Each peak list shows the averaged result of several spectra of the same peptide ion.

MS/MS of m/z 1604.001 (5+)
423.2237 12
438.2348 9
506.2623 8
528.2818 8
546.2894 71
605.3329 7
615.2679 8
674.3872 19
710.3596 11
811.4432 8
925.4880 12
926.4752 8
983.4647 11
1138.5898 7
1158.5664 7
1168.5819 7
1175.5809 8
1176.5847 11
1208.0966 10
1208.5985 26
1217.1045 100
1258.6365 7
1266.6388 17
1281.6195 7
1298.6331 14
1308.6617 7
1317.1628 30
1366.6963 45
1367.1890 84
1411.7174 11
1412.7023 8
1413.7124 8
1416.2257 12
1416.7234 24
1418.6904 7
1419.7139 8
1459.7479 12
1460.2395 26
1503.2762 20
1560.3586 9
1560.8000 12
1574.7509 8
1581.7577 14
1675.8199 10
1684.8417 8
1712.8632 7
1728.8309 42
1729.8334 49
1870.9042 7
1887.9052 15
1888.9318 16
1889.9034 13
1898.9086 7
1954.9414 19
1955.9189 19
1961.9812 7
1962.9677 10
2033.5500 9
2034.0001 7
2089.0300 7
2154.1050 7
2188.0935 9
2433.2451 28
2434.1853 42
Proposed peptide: STSGGTAALGC(+57.02)LVKDYFPEPVTVSWNSGALTSGVHTFPAVLQSSGLYSLSSVVTVPSSSLGTQTYIC(+57.02)NVNHKPSNTK
ID confidence: fairly high, 90%
Intensity explained: 81%
Bond coverage: 24 of 76
Order taken from the database: S1-V13, K14-D15, P18-E19, P20-L46, Y47-L49, S57-L60, G61-Q63, N68-V69, P73-K77
Fragment assignments:
ion	m/z
internal PEPV	423.2237
internal VKDY	506.2623
y5-H2O	528.2818
y5	546.2894
b8-H2O	615.2679
y6	674.3872
y7	811.4432
y8	925.4880
y10	1138.5898
y21++	1168.5819
b13	1175.5809
b13 isotope	1176.5847
y22-H2O++	1208.0966
y22-NH3++	1208.5985
y22++	1217.1045
y23++	1266.6388
y11-NH3	1281.6195
y11	1298.6331
y24-NH3++	1308.6617
y24++	1317.1628
y25++	1366.6963
y25++ isotope	1367.1890
y12	1411.7174
y12 isotope	1412.7023
y12 2nd isotope	1413.7124
y26++	1416.2257
y26++ isotope	1416.7234
b15	1418.6904
b15 isotope	1419.7139
y27++	1459.7479
y27++ isotope	1460.2395
y28++	1503.2762
y13	1574.7509
b16	1581.7577
y14	1675.8199
y31++	1684.8417
b17	1728.8309
b17 isotope	1729.8334
y16-NH3	1887.9052
y16-NH3 isotope	1888.9318
b37-NH3++	1889.9034
b19	1954.9414
b19 isotope	1955.9189
y17	1961.9812
y17 isotope	1962.9677
b20-H2O	2034.0001

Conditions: Precursor fragmentation: HCD.